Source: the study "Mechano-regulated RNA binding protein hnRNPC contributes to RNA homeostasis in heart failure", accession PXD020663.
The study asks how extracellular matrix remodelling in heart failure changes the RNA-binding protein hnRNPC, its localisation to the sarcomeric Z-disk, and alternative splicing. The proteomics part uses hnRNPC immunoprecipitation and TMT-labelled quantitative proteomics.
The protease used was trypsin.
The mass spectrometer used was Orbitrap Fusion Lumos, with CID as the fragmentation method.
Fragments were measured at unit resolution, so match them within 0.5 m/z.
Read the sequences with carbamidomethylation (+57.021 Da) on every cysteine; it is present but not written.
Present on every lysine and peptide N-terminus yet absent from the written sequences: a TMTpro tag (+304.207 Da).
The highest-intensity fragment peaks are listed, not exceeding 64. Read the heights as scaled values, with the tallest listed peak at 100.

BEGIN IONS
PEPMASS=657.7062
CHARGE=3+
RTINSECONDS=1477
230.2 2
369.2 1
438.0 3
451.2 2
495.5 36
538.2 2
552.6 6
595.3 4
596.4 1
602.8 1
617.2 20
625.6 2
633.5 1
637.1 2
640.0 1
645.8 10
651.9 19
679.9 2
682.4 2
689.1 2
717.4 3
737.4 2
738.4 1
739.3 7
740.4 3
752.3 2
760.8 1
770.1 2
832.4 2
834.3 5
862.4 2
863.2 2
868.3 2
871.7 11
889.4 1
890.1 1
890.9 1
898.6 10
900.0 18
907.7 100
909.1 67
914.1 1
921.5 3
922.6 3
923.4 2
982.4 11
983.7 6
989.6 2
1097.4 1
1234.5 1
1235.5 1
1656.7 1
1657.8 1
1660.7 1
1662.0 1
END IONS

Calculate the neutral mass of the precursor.
It is 1970.097 Da, since (m/z − 1.00728) × 3 gives that value.

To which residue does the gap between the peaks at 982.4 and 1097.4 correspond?
Subtraction gives 115.0, which matches the residue mass of aspartate (D) (115.0).

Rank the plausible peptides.
* KHDNEGSGSK - 99%

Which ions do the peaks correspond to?
438.0 [b2++] | 451.2 [y1] | 495.5 [b3++] | 552.6 [b4++] | 595.3 [y3] | 596.4 [y3 isotope] | 617.2 [b5++] | 645.8 [b6++] | 651.9 [precursor-H2O+++] | 682.4 [y4] | 689.1 [b7++] | 717.4 [b8++] | 737.4 [b1] | 739.3 [y5] | 740.4 [y5 isotope] | 868.3 [y6] | 982.4 [y7] | 989.6 [b3] | 1097.4 [y8] | 1234.5 [y9] | 1235.5 [y9 isotope]